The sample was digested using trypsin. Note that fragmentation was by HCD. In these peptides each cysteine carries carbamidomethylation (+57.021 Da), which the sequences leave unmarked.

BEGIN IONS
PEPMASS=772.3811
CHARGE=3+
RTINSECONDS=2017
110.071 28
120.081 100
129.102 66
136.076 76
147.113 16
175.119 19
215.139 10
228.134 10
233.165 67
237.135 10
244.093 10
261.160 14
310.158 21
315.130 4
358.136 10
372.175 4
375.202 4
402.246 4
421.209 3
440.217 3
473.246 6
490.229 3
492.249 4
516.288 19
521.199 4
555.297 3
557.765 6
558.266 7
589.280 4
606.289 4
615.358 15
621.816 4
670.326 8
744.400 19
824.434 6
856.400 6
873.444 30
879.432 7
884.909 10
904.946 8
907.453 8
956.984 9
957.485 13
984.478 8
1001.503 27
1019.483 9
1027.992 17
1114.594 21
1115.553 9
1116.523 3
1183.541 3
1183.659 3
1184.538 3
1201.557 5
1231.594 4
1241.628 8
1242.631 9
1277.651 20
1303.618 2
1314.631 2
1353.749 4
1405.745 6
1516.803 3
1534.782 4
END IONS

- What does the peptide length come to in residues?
  The peptide is 18 residues long.

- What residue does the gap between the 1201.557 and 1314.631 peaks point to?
  The gap equals 113.074 and corresponds to leucine or isoleucine (L/I), which has a residue mass of 113.084.

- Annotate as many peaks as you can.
    175.119 y1+ +R
  402.246 y3+ +IN
  516.288 y4+ +N
  615.358 y5+ +V
  744.400 y6+ +E
  873.444 y7+ +E
  1001.503 y8+ +Q
  1114.594 y9+ +L
  1277.651 y10+ +Y
  1405.745 y11+ +K
  1534.782 y12+ +E
  1027.992 y16++
  261.160 b2+ +FI
  375.202 b3+ +N
  490.229 b4+ +D
  1201.557 b9+
  1314.631 b10+ +L
  984.478 y8-NH3+
  492.249 y8-H2O++
  904.946 y14-NH3++
  1019.483 y16-NH3++
  1183.541 b9-H2O+
  233.165 a2+
  228.134 int(IN)
  244.093 int(DQ)
  358.136 int(NDQ)
  421.209 int(YEK)
  521.199 int(NDQY)
  120.081 imm. F
  136.076 imm. Y
  1184.538 b9-H2O+ isotope

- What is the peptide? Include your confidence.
    FINDQYEKYLQEEVNINR	0.99